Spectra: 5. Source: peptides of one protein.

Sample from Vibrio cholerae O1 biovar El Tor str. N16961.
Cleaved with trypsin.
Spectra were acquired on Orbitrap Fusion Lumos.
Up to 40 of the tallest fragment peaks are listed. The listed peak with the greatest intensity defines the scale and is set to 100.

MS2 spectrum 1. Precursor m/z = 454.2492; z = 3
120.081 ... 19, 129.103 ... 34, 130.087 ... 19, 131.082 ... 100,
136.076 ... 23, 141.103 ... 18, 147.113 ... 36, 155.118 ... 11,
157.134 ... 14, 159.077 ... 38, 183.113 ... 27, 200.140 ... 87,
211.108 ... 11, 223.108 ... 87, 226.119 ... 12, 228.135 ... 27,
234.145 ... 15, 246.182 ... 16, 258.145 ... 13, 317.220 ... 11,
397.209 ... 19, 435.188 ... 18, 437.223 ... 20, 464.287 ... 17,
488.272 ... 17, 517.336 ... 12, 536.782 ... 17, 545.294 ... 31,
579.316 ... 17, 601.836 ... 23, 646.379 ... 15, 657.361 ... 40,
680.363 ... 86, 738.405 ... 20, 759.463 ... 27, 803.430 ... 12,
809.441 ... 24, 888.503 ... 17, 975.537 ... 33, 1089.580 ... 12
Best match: SALNSELEKIEK
Probability: 0.99
Assigned peaks: y1-H2O (129.103) | y1-NH3 (130.087) | a2 (131.082) | y1 (147.113) | b2 (159.077) | y2-H2O (258.145) | y8 2+ (488.272) | y4 (517.336) | y9-NH3 2+ (536.782) | y9 2+ (545.294) | y10 2+ (601.836) | y5 (646.379) | y6 (759.463) | y7 (888.503) | y8 (975.537) | y9 (1089.580)

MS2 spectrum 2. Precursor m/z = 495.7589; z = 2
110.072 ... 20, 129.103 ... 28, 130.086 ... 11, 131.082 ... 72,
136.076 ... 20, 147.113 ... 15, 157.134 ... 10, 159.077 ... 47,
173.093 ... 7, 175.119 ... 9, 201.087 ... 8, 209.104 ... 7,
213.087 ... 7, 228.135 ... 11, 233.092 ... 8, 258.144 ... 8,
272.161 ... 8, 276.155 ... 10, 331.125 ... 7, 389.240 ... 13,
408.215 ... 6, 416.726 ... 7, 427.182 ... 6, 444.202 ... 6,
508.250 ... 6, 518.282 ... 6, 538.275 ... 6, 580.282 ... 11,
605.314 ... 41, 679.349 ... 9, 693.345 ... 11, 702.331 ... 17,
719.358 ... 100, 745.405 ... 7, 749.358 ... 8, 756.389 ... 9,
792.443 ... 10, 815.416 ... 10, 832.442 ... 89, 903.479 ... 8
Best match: SALNSELEK
Probability: 0.99
Assigned peaks: y1-H2O (129.103) | y1-NH3 (130.086) | a2 (131.082) | y1 (147.113) | b2 (159.077) | internal LN (228.135) | y2-H2O (258.144) | b3 (272.161) | y2 (276.155) | internal NSE (331.125) | y3 (389.240) | y7-NH3 2+ (408.215) | y7 2+ (416.726) | y4 (518.282) | y5 (605.314) | y6-NH3 (702.331) | y6 (719.358) | y7-NH3 (815.416) | y7 (832.442) | y8 (903.479)

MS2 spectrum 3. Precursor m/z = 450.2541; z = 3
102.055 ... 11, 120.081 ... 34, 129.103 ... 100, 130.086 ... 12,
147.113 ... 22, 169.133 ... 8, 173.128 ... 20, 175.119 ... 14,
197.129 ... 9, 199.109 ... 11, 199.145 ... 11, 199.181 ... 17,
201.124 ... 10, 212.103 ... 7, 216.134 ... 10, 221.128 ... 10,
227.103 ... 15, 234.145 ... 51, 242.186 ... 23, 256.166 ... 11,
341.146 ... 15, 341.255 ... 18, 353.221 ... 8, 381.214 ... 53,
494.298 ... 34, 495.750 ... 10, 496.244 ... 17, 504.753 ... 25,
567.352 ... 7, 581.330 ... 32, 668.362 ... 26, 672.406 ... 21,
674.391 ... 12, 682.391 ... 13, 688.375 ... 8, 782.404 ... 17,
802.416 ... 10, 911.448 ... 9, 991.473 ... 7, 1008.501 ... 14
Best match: LKVPENSSLFSK
Probability: 0.99
Assigned peaks: imm. E (102.055) | imm. F (120.081) | y1-H2O (129.103) | y1-NH3 (130.086) | y1 (147.113) | internal VP-CO (169.133) | internal SL-CO (173.128) | internal VP (197.129) | internal PE-CO (199.109) | internal SL (201.124) | y2-H2O (216.134) | internal PE (227.103) | y2 (234.145) | b2 (242.186) | internal PEN (341.146) | b3 (341.255) | y3 (381.214) | y4 (494.298) | y9-H2O 2+ (495.750) | y9-NH3 2+ (496.244) | y9 2+ (504.753) | b5 (567.352) | y5 (581.330) | y6 (668.362) | y7 (782.404) | y8 (911.448) | y9-NH3 (991.473) | y9 (1008.501)

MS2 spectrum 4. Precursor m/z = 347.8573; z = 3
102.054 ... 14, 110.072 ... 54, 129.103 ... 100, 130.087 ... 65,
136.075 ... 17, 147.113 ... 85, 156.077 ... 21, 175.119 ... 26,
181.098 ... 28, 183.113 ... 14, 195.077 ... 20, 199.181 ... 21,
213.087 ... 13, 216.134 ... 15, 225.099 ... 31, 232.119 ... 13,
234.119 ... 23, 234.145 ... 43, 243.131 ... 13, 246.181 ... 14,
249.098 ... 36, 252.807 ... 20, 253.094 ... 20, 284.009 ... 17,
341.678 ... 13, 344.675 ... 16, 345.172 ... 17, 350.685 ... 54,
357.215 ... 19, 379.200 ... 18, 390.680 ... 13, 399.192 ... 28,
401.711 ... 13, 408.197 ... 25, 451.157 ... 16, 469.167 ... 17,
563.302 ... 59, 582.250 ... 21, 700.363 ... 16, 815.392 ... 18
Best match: LLDHSELSK
Probability: 0.99
Assigned peaks: imm. E (102.054) | imm. H (110.072) | y1-H2O (129.103) | y1-NH3 (130.087) | y1 (147.113) | a2 (199.181) | y2-H2O (216.134) | internal HS (225.099) | y2 (234.145) | internal DH (253.094) | y6-H2O 2+ (341.678) | y6 2+ (350.685) | y7-H2O 2+ (399.192) | y7 2+ (408.197) | internal DHSE (469.167) | y5 (563.302) | y6 (700.363) | y7 (815.392)

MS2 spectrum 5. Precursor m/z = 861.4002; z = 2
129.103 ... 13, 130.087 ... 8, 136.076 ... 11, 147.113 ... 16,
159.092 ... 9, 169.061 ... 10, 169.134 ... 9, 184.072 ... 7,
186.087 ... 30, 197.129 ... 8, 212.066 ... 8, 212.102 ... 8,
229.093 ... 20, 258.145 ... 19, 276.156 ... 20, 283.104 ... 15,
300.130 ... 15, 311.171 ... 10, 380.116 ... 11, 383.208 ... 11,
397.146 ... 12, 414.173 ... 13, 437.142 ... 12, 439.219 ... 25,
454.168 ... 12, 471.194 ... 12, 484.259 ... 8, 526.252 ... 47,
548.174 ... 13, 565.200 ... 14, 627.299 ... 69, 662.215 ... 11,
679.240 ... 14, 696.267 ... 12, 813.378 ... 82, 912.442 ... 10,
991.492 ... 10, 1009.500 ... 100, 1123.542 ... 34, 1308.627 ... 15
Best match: ANNNGQNPVWTSYEK
Probability: 0.99
Assigned peaks: y1-H2O (129.103) | y1-NH3 (130.087) | imm. Y (136.076) | y1 (147.113) | imm. W (159.092) | b2-NH3 (169.061) | internal PV-CO (169.134) | b2 (186.087) | internal PV (197.129) | internal NP (212.102) | internal NN (229.093) | y2-H2O (258.145) | y2 (276.156) | b3-NH3 (283.104) | b3 (300.130) | internal NPV (311.171) | internal PVW (383.208) | b4-NH3 (397.146) | b4 (414.173) | y3 (439.219) | b5-NH3 (454.168) | b5 (471.194) | internal PVWT (484.259) | y4 (526.252) | y5 (627.299) | b7-NH3 (696.267) | y6 (813.378) | y7 (912.442) | y8-H2O (991.492) | y8 (1009.500) | y9 (1123.542) | y11 (1308.627)

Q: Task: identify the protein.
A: Serine/threonine kinase YeaG (VC_1872, Q9KQX5).

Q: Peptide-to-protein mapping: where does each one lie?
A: LLDHSELSK (345-353), LKVPENSSLFSK (373-384), SALNSELEK (531-539), SALNSELEKIEK (531-542), ANNNGQNPVWTSYEK (565-579).

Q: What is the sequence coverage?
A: 48/644 residues (7%).